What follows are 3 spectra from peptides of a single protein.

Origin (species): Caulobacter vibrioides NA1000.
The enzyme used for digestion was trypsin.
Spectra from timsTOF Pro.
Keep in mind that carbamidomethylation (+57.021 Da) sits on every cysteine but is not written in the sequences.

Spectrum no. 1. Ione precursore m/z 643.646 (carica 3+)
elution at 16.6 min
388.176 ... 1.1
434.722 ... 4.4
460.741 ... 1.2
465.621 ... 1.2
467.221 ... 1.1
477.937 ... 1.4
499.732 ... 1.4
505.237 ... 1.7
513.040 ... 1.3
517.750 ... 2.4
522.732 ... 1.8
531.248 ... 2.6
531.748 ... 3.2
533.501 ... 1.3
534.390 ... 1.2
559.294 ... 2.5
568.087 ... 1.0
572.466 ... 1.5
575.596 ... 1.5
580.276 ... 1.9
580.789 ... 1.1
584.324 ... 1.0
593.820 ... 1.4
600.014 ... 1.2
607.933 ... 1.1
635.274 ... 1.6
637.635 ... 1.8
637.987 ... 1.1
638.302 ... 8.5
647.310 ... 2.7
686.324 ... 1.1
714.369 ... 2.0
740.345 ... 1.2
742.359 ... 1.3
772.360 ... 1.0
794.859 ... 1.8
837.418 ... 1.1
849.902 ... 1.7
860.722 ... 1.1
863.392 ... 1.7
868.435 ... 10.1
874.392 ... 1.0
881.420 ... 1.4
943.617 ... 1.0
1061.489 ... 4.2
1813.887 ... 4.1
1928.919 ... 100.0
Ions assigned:
714.369  y(6)
868.435  y(8)
434.722  y(8)++
580.276  y(10)++
686.324  y(12)++
1813.887  y(16)
467.221  b(8)++
1061.489  b(9)
531.248  b(9)++
794.859  b(14)++
863.392  b(15)++
522.732  b(9)-NH3++
637.635  p-H2O+++
1928.919  p
531.748  b(9)++ iso1
Proposed peptide: DGEKKPDYQPGMELHGK
Probability correct: 0.99

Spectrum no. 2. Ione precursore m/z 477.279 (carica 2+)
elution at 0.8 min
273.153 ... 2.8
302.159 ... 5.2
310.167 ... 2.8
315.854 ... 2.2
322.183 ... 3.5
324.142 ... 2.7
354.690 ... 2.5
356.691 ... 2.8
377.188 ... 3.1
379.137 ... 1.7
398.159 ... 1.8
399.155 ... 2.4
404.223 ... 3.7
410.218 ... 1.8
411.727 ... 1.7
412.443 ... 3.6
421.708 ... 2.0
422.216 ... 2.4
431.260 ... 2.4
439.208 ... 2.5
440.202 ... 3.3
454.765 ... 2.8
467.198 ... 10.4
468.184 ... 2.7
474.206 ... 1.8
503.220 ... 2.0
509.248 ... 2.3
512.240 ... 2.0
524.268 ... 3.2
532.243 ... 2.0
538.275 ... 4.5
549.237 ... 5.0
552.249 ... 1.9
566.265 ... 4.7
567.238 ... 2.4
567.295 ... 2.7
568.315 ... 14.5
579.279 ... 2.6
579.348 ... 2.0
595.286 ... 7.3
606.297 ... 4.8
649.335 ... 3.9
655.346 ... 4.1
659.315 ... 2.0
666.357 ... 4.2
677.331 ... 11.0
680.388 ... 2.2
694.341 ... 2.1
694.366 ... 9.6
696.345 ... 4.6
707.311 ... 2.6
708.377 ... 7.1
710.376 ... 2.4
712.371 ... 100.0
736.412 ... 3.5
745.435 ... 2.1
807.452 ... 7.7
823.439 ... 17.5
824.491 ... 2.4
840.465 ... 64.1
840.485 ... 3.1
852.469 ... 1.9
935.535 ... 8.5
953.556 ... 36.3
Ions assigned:
431.260  y(4)
568.315  y(5)
655.346  y(6)
712.371  y(7)
356.691  y(7)++
840.465  y(8)
708.377  b(7)
354.690  b(7)++
807.452  b(8)
404.223  b(8)++
694.366  y(7)-H2O
823.439  y(8)-NH3
411.727  y(8)-H2O++
310.167  b(6)-H2O++
273.153  internal-KGS
422.216  internal-HNAV
Proposed peptide: IKGSHNAVK
Probability correct: 0.99

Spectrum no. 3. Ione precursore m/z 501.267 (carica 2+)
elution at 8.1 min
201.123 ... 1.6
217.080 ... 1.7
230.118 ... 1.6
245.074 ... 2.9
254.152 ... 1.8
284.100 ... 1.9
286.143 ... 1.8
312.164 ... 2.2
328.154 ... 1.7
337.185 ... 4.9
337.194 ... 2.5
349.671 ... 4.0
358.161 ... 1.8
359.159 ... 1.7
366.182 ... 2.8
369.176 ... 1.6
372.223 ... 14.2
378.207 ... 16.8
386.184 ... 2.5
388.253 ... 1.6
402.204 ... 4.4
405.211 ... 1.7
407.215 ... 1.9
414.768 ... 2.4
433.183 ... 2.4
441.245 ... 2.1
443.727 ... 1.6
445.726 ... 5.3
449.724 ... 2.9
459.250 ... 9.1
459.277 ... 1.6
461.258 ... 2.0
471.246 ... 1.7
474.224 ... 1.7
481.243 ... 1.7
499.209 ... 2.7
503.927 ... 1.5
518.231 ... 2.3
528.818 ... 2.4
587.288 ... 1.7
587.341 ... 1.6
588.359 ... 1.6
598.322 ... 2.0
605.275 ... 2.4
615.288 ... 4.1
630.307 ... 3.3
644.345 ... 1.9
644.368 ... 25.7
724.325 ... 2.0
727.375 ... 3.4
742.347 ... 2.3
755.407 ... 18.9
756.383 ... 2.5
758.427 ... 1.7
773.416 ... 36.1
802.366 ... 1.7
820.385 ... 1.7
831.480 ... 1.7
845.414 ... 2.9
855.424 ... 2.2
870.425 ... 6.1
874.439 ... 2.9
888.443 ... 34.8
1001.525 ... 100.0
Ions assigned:
372.223  y(3)
459.250  y(4)
587.341  y(5)
644.368  y(6)
773.416  y(7)
888.443  y(8)
358.161  b(3)
630.307  b(6)
727.375  b(7)
855.424  b(8)
441.245  y(4)-H2O
755.407  y(7)-H2O
756.383  y(7)-NH3
378.207  y(7)-H2O++
870.425  y(8)-H2O
201.123  a(2)
1001.525  p
Proposed peptide: LDEGKSPQK
Probability correct: 0.99

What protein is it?
Electron transfer flavoprotein-ubiquinone oxidoreductase (fzeA, A0A0H3C7Z9).

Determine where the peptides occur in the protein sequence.
DGEKKPDYQPGMELHGK (168-184), LDEGKSPQK (206-214), IKGSHNAVK (339-347).

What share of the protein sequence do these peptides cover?
Coverage: 35 of 558 residues, 6%.